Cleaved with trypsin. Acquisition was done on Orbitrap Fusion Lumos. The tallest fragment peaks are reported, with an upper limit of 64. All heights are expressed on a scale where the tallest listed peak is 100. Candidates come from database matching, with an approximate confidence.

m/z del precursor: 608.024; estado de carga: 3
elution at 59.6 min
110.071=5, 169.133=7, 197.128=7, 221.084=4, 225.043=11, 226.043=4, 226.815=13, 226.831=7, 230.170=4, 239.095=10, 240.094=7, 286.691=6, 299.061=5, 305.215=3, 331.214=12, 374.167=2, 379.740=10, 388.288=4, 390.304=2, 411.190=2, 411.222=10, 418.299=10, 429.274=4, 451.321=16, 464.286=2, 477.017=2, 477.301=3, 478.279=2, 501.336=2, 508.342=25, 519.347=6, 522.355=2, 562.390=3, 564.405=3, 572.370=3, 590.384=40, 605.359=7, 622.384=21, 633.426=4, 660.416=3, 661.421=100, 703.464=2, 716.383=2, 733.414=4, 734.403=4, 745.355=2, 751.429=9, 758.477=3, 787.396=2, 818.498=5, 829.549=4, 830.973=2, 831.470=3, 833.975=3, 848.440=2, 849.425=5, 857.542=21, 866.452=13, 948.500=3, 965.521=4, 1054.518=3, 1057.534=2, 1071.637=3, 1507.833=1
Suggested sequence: [+304.2071]-ITAAPVVDENGK[+304.2071] - confident
Chemical formula: C68[13C]14H138N16[15N]4O25 | Cleavages seen: 11 of 11 | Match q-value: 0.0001 | Neutral mass: 1821.050 Da | Order not fixed by the main ion series: none
Peak identities: 661.42 b4 | 590.38 b3 | 508.34 y2 | 857.54 b6 | 622.38 y3 | 451.32 y1 | 866.45 y5 | 411.22 int PVVD | 418.30 b1 | 751.43 y4 | 169.13 int PV-CO | 197.13 int PV | 605.36 y3-NH3 | 519.35 b2 | 849.43 y5-NH3 | 965.52 y6 | 633.43 a4 | 733.41 y4-H2O | 734.40 y4-NH3 | 829.55 a6 | 305.22 cleaved tag | 562.39 a3 | 572.37 b3-H2O | 948.50 y6-NH3 | 758.48 b5 | 1071.64 b8 | 390.30 a1 | 501.34 b2-H2O | 848.44 y5-H2O